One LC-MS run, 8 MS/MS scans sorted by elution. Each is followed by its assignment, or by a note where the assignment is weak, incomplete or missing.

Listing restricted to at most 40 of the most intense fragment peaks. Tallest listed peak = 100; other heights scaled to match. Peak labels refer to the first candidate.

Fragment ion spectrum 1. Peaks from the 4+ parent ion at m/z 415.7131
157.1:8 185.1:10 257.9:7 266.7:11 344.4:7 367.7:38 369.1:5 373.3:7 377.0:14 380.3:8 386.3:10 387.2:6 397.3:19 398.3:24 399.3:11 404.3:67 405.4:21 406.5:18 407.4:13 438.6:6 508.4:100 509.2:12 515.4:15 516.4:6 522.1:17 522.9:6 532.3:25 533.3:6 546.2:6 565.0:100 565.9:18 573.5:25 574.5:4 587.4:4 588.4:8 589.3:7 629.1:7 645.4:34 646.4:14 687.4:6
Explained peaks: none made
ID: no reliable match
Neutral mass: 1658.823 Da

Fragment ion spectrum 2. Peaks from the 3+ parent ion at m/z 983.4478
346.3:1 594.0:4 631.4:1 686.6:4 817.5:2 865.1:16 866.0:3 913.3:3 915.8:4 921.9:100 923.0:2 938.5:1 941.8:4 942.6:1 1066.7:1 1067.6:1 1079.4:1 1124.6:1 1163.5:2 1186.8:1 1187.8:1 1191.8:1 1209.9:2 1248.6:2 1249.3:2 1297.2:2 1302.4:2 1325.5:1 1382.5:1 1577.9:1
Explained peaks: 346.3: y4 | 594.0: y13²⁺ | 631.4: y7 | 686.6: y15²⁺ | 817.5: y9 | 913.3: y20²⁺ | 921.9: y31³⁺ | 941.8: y21²⁺ | 1124.6: b13
ID: GEP[Oxidation]GPP[Oxidation]GPAGFAGPP[Oxidation]GADGQP[Oxidation]GAKGEP[Oxidation]GDAGAK - very low
Neutral mass: 2947.322 Da

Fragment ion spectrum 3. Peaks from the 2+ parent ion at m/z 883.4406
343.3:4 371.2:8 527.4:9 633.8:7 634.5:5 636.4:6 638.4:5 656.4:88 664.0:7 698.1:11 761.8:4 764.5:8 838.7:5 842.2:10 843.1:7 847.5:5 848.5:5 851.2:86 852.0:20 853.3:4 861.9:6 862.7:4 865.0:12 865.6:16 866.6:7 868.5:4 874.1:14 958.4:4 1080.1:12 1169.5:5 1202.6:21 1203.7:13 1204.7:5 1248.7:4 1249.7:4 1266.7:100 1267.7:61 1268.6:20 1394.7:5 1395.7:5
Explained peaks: 343.3: a4 | 371.2: b4 | 633.8: y10²⁺ | 698.1: y11²⁺ | 764.5: a8 | 874.1: parent-H2O²⁺ | 1169.5: y9 | 1248.7: y10-H2O | 1249.7: y10-NH3 | 1266.7: y10 | 1267.7: y10 13C | 1394.7: y11 | 1395.7: y11 13C
ID: GTVIKPPVEEYEEM[Oxidation]K selected as M+1 - low; else GTVIKPP[Oxidation]VEEYEEMK selected as M+1 - very low
Neutral mass: 1764.867 Da (M+1 peak)

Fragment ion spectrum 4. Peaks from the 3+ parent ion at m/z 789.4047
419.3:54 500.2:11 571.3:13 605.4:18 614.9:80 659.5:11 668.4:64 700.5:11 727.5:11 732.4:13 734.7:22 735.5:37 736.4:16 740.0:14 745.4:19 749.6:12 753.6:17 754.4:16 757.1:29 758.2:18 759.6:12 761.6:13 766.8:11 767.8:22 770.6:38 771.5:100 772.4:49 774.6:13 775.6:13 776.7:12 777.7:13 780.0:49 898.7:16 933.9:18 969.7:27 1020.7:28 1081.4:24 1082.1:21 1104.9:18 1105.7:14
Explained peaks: 500.2: y6 or b4 | 571.3: y7 | 700.5: b6 | 775.6: b15-H2O²⁺ | 898.7: b17²⁺ or y10 | 933.9: y20²⁺ or b18²⁺ | 969.7: b19²⁺ | 1082.1: b22²⁺
ID: RVEN[Deamidated]SIPAAGETQNVEVAAGPAGK - very low; else RVENSIPAAGETQN[Deamidated]VEVAAGPAGK - very low; else R[Deamidated]VENSIPAAGETQNVEVAAGPAGK - very low
Neutral mass: 2365.192 Da

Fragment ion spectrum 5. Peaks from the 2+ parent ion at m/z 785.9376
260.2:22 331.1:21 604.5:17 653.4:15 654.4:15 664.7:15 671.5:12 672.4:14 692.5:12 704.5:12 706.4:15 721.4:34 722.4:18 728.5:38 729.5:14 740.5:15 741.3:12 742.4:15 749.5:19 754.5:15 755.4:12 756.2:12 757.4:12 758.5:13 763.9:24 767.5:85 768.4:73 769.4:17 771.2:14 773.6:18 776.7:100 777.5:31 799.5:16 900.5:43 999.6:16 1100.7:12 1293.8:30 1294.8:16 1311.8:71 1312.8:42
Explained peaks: 260.2: y2 | 653.4: b6-H2O | 654.4: b6-NH3 | 671.5: b6 | 721.4: y13²⁺ | 728.5: y6 | 729.5: y6 13C | 754.5: b7-H2O | 776.7: parent-H2O²⁺ | 799.5: y7 | 900.5: y8 | 999.6: y9 | 1100.7: y10 | 1293.8: b12-H2O | 1294.8: b12-H2O 13C | 1311.8: b12 | 1312.8: b12 13C
ID: ELLDTVTAPQKN[Deamidated]LK - very high
Formula: C69H119N17O24
Mass error: -0.5 ppm
Taxon: Homo sapiens
Neutral mass: 1569.861 Da

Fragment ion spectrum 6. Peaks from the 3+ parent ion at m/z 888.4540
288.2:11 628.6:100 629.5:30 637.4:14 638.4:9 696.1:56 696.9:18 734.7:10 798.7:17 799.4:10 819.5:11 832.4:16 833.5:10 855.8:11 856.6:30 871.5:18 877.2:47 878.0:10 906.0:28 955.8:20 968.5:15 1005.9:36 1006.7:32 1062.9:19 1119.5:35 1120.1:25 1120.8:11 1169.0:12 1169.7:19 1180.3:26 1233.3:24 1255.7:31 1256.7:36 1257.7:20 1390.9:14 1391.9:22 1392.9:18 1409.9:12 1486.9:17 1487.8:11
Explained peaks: 288.2: y2 | 628.6: y12²⁺ | 637.4: b6-NH3 or y18³⁺ | 696.1: b13-H2O²⁺ | 734.7: y14²⁺ | 798.7: y15²⁺ | 832.4: y7 | 833.5: y7 13C | 855.8: y16²⁺ | 1005.9: y19²⁺ | 1119.5: y21²⁺ | 1169.0: y22²⁺ | 1255.7: y12
ID: QAQVNLTVVDKPDPPAGTPC[Carbamidomethyl]ASD[Methyl]IR - very low
Neutral mass: 2662.340 Da

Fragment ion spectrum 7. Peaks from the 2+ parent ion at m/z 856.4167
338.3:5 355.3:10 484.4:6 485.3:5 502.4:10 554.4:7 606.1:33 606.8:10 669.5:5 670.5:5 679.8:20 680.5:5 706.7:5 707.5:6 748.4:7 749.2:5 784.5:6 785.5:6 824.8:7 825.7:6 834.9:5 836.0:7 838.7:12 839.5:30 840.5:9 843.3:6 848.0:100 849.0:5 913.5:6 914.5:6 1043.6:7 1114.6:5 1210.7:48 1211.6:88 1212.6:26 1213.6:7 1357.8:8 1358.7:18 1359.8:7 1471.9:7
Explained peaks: 338.3: b3-NH3 | 355.3: b3 | 484.4: b4-H2O | 502.4: b4 | 554.4: y6 | 606.1: y12²⁺ | 669.5: y7 | 679.8: y13²⁺ | 784.5: y8 | 913.5: y9 | 1043.6: b9 | 1210.7: y12 | 1357.8: y13
ID: QLLFPAEEDN[Deamidated]GAGPPR - low
Neutral mass: 1710.819 Da

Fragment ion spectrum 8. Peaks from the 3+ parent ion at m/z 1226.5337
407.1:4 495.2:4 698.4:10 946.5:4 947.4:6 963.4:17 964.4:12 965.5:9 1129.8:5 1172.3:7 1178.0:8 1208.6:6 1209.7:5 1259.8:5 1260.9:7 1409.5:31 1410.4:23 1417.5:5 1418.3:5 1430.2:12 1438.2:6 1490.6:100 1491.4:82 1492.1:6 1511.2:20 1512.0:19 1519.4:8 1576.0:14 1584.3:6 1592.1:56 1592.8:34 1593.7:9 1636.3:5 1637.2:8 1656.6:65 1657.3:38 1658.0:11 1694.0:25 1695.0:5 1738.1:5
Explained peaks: 698.4: y20³⁺ | 1178.0: b33³⁺ | 1490.6: y14 | 1658.0: b31²⁺
ID: HGEQESSKNPEMAC[Carbamidomethyl]HGSSSFLPAANDTATLC[Carbamidomethyl]ESK - very low; else M[Oxidation]SQSSGSGDGNDDEATTSKDGGFSSPSPSAAAAAQEVR selected as M+2 - very low
Neutral mass: 3676.579 Da

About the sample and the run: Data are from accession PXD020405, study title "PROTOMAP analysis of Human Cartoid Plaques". The origin of the sample is Homo sapiens. The sample: material: carotid atherosclerotic plaque tissue; clinical group: carotid atherosclerosis; method: SDS-PAGE in-gel tryptic digest, label-free LC-MS/MS; fraction: gel band 4. The digesting enzyme was trypsin. Which fragmentation method? CID. MS2 resolution: low (0.5 m/z tolerance).